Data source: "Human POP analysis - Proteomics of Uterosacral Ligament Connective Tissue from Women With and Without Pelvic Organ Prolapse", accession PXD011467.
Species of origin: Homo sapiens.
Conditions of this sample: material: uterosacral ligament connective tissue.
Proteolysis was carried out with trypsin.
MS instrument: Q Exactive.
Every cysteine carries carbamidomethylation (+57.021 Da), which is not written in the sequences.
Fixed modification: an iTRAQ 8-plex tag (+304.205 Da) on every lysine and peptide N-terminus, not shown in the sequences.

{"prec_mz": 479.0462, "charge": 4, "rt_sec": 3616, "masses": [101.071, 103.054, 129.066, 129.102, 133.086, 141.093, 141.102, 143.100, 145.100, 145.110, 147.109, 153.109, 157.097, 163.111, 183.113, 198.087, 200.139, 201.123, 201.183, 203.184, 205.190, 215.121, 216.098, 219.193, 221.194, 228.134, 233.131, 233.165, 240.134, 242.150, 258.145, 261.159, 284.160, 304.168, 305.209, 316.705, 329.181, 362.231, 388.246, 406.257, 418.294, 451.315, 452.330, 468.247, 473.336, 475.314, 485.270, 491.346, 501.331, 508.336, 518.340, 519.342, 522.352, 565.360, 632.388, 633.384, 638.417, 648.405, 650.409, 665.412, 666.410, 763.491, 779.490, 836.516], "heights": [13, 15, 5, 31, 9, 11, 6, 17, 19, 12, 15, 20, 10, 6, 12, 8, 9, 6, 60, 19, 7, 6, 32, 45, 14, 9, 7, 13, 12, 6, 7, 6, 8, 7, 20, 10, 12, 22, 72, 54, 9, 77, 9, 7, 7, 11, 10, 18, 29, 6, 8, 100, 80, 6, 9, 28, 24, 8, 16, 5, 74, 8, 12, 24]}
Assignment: TLFLGVTNLQAK
P(correct): 99%
Elemental formula: C74[13C]14H149N21[15N]2O23 | Theoretical neutral mass: 1912.1607 Da | Error: -2.6 ppm | Backbone bonds with an ion: 9 of 11 | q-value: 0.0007 | Protein: Collagen alpha-1(XIV) chain (COL14A1, Q05707) | Protein positions: 917-928 | Order taken from the database: V6-N8
Peak labels: Imm-Q at 101.071; internal GV-CO at 129.102; internal GV at 157.097; internal VT-H2O at 183.113; internal TN-H2O at 198.087; internal NL-CO at 200.139; internal VT at 201.123; internal TN at 216.098; internal NL at 228.134; internal LF-CO at 233.165; internal GVT-H2O at 240.134; internal LQ at 242.150; internal GVT at 258.145; internal LF at 261.159; cleaved tag at 305.209; internal TNL at 329.181; b1 at 406.257; y1 at 451.315; a2 at 491.346; b2-H2O at 501.331; b2 at 519.342; y2 at 522.352; y3-NH3 at 633.384; a3 at 638.417; b3-H2O at 648.405; y3 at 650.409; b3 at 666.410; y4 at 763.491; b4 at 779.490; b5 at 836.516